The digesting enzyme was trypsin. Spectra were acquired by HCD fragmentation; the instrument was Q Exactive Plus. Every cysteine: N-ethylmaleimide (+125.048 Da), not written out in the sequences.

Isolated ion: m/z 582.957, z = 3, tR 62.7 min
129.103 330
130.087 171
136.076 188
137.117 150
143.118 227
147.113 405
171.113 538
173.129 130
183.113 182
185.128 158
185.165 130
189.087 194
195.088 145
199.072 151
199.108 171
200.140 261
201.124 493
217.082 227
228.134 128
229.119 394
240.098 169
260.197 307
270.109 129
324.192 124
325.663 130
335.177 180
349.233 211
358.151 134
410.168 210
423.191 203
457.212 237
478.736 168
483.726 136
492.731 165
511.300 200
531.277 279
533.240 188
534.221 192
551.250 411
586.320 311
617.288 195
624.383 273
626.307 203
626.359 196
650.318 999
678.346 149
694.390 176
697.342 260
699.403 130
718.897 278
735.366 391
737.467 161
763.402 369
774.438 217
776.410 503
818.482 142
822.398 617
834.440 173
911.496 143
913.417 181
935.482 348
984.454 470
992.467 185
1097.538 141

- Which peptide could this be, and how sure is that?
  #1 GFGHQVATDALVQM[Oxidation]EK (very high)

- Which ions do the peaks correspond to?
  129.103 -> y1-H2O; 130.087 -> y1-NH3; 147.113 -> y1; 325.663 -> y5++; 423.191 -> y3; 457.212 -> b9++; 483.726 -> b10-H2O++; 492.731 -> b10++; 533.240 -> y4-H2O; 534.221 -> y4-NH3; 551.250 -> y4; 586.320 -> y5-CH4SO; 626.307 -> b6; 650.318 -> y5; 697.342 -> b7; 699.403 -> y6-CH4SO; 763.402 -> y6; 834.440 -> y7; 913.417 -> b9; 984.454 -> b10; 1097.538 -> b11

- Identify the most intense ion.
  You are looking at y5 at m/z 650.318, which corresponds to the last 5 residues (VQMEK), charge 1+.

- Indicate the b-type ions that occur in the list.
  b6, b7, b9, b10 and b11.

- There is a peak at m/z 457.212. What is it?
  At m/z 457.212 the ion is b9++, which denotes the first 9 residues (GFGHQVATD), charge 2+.

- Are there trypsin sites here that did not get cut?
  Zero.